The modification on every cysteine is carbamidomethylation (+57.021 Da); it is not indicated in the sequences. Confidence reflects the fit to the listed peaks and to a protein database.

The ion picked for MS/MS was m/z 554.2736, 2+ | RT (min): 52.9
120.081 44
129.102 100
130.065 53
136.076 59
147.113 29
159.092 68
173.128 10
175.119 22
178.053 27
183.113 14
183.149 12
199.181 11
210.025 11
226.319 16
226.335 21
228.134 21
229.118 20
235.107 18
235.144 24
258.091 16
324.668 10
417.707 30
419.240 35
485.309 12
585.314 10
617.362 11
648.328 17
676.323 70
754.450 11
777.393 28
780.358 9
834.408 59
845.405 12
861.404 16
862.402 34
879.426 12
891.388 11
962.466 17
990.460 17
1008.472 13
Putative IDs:
* VYRPCWQV | 99%
Modifications: only the fixed ones | Error: -0.4 ppm | Intensity explained: 45% | Source protein: Pro-MCH (Pmch, P14200) | Protein's organism: Rattus norvegicus | Order taken from the database: P4-C5
Peak assignments:
676.32: b5
159.09: immonium W
834.41: a6
136.08: immonium Y
419.24: b3
862.40: b6
235.14: a2
228.13: y2-H2O
229.12: y2-NH3
962.47: a7
990.46: b7
648.33: a5
1008.47: y7
845.41: y6

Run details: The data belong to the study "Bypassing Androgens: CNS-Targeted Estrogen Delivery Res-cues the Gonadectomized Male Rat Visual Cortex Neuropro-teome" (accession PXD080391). The origin of the sample is Rattus norvegicus. Visual cortex homogenized in 8 M urea, reduced, alkylated, trypsin digested, C18 cleanup; nanoLC on PepMap Neo C18 with Orbitrap Exploris 480, positive mode, DDA (90 min gradient) and DIA (60 min, variable 8 m/z windows). Sample conditions: strain: Brown Norway; material: visual cortex; treatment: orchiectomy. The peptides come from proteins digested with trypsin. MS used: Orbitrap Exploris 480.